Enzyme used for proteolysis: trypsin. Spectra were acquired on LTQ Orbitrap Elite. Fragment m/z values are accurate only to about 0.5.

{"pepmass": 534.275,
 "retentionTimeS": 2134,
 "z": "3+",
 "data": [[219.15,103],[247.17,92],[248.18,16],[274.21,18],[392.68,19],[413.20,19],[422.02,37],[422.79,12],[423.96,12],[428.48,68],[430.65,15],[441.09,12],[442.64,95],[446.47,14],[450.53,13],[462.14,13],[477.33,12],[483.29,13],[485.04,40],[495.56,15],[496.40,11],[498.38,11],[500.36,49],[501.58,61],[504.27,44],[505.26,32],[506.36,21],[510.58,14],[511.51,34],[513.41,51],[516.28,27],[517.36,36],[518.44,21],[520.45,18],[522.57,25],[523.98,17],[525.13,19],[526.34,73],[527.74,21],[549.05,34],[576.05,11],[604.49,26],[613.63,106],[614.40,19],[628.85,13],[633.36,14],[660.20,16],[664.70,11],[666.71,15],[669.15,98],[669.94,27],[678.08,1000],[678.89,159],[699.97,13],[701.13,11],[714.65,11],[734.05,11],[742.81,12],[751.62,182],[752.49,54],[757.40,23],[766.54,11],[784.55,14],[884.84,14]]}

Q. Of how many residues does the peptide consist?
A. It has 13 residues.

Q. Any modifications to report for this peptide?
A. Negative.

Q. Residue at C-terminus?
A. Residue: arginine (R).

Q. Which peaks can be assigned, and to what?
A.
- y4, 500.36
- y7++ +AFH, 428.48
- y8++ +L, 485.04
- y9++ +Q, 549.05
- y10++ +E, 613.63
- y11++ +E, 678.08
- y12++ +F, 751.62
- b2 +VF, 247.17
- y10-H2O++, 604.49
- y11-H2O++, 669.15
- a2, 219.15

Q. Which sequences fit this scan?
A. VFEEQLAFHPEVR, firm

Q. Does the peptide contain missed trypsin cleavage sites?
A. No, none.

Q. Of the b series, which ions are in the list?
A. b2.